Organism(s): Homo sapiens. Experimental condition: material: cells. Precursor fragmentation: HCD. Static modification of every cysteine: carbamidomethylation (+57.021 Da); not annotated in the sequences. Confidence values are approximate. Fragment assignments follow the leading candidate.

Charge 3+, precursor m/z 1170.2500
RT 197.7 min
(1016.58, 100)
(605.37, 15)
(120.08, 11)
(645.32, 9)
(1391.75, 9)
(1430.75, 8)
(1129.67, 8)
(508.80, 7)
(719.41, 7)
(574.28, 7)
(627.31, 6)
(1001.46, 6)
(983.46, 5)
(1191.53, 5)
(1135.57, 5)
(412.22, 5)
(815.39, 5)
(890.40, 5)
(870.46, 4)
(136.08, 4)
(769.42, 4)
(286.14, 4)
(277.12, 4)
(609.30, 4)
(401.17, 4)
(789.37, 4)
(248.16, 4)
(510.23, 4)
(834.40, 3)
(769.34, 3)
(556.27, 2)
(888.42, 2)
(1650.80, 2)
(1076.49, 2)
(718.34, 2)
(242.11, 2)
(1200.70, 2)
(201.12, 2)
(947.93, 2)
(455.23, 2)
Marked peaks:
- imm(F), 120.08
- int(TV), 201.12
- b3-18, 242.11
- y2, 248.16
- int(VDA), 286.14
- int(DAVD), 401.17
- int(PSLN), 412.22
- y9(2+), 508.80
- b6-18, 556.27
- b6, 574.28
- y5, 605.37
- b7-18, 627.31
- b7, 645.32
- y6, 719.41
- b9-18, 815.39
- b10-18, 1001.46
- y9, 1016.58
- b11, 1076.49
- y10, 1129.67
- b12, 1191.53
- y11, 1200.70
- y13, 1430.75
Top candidate: STASQVASTWGDPFSATVDAVDDAIPSLNPFLTK (confidence 0.90)
Mods: none
Backbone bonds with an ion: 11 of 33
Taxon: Homo sapiens
Precursor neutral mass: 3507.728 Da